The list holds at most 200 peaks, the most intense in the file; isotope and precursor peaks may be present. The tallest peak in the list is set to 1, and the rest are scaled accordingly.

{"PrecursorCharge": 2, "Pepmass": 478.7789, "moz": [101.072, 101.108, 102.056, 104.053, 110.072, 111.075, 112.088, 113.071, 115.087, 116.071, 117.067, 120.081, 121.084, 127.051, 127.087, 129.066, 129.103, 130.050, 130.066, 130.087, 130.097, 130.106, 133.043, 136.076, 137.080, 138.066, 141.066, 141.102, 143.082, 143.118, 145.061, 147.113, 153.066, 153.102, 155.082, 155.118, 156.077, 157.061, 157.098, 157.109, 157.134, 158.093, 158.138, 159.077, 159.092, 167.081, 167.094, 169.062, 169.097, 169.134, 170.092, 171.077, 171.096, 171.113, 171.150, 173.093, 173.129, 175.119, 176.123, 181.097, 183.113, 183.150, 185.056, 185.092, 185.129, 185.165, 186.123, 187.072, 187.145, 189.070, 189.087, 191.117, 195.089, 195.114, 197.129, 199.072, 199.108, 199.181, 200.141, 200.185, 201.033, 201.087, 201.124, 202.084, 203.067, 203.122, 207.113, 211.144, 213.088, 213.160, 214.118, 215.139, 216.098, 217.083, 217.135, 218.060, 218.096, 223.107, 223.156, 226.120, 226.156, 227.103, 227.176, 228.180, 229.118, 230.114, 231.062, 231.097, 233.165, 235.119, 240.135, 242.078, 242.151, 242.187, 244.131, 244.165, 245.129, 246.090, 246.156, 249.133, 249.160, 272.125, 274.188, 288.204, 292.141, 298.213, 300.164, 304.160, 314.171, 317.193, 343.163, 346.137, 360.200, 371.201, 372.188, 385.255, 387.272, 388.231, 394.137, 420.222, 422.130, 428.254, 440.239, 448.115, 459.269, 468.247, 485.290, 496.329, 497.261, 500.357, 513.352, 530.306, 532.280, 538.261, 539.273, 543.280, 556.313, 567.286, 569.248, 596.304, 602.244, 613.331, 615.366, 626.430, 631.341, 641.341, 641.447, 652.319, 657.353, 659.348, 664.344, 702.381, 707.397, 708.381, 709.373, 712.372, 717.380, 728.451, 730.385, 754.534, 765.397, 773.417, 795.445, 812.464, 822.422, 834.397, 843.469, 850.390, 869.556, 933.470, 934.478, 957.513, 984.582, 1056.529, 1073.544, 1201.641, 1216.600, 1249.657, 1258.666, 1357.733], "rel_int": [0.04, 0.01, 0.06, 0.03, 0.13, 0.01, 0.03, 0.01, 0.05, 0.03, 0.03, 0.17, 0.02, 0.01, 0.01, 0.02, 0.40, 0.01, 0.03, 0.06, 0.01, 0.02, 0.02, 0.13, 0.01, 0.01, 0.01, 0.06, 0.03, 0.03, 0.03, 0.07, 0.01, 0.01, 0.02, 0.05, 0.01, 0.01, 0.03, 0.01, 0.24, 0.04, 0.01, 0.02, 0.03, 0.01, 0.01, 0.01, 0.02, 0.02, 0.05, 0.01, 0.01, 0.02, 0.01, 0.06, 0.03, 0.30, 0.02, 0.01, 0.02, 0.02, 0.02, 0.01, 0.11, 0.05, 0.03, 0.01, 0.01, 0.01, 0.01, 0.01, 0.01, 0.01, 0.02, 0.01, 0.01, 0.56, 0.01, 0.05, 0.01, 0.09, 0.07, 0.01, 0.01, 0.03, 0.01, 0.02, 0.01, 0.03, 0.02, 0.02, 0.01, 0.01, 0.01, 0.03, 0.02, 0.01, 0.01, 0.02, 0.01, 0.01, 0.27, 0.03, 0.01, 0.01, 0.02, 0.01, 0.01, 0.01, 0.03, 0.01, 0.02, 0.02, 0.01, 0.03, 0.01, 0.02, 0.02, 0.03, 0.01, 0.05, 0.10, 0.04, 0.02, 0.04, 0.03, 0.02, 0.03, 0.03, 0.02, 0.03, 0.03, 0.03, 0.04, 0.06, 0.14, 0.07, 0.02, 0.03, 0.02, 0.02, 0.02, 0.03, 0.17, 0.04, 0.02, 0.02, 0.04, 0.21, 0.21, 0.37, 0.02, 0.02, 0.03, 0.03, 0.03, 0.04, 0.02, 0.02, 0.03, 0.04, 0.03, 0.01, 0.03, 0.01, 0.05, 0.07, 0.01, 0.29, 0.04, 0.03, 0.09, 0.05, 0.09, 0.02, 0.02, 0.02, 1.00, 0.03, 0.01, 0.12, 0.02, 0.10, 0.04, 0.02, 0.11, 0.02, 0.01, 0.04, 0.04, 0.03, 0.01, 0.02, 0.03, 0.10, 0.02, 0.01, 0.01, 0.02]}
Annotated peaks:
102.056 imm. E
112.088 imm. R-NH3
115.087 AA-CO internal
143.082 AA internal
157.109 y1-H2O
157.134 LA-CO internal
158.093 y1-NH3
158.138 LA-CO internal M+1
173.093 AE-CO internal
175.119 y1
176.123 y1 M+1
185.129 LA internal
199.181 a2
200.185 a2 M+1
201.087 AE internal
214.118 AAA internal
227.176 b2
228.180 b2 M+1
246.156 y2
272.125 AEA internal
298.213 b3
300.164 y3-NH3
314.171 LAE internal
317.193 y3
343.163 AEAA internal
371.201 y4-NH3
388.231 y4
459.269 y5
530.306 y6
641.341 y7-H2O
659.348 y7
712.372 y8-H2O
730.385 y8
843.469 y9
Leading candidate: LLAEAAAAAR
Conf.: near certain, 99%
Modified residues: none
Monoisotopic mass: 955.5451 Da
Mass error: -1.9 ppm
Bond coverage: 9 of 9
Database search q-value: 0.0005
Protein: Uncharacterized protein (Tb04.3I12.230, Q583F5)
Location: 192-201

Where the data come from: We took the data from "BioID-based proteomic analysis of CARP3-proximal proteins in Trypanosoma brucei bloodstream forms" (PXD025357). Organism(s): Trypanosoma brucei. Sample details: material: cells; time: bloodstream form. Proteolysis was carried out with trypsin. Measurements were performed with Q Exactive as the instrument. Fragment m/z values are singly charged equivalents where a charge could be assigned, and as recorded otherwise.